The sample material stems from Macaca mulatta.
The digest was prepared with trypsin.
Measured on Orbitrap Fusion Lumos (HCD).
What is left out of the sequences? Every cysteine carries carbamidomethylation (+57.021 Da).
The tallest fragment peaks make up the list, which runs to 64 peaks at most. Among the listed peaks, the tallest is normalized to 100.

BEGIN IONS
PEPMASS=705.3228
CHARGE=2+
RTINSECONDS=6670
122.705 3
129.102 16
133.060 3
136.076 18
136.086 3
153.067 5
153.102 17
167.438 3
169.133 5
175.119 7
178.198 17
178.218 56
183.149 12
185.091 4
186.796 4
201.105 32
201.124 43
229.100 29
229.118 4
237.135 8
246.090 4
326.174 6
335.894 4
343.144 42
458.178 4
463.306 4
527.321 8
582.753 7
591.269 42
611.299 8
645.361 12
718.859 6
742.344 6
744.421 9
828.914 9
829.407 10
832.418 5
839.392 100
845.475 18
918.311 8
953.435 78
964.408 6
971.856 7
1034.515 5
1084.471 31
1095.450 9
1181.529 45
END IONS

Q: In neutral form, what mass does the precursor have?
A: 1408.631 Da, obtained as 2 × (m/z − 1.00728).

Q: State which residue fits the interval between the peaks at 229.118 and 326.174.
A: Measured gap 97.056 versus residue mass 97.053: a match to proline (P).

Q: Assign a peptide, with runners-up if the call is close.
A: DIPMNPMCIYR 99%

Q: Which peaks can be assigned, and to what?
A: immonium Y (136.076); y1 (175.119); int(PM-CO) (201.105); a2 (201.124); int(PM) (229.100); b2 (229.118); int(MN) (246.090); b3 (326.174); int(PMN) (343.144); y9-NH3++ (582.753); y9++ (591.269); y4 (611.299); y5 (742.344); y6 (839.392); y7 (953.435); y8 (1084.471); y9 (1181.529)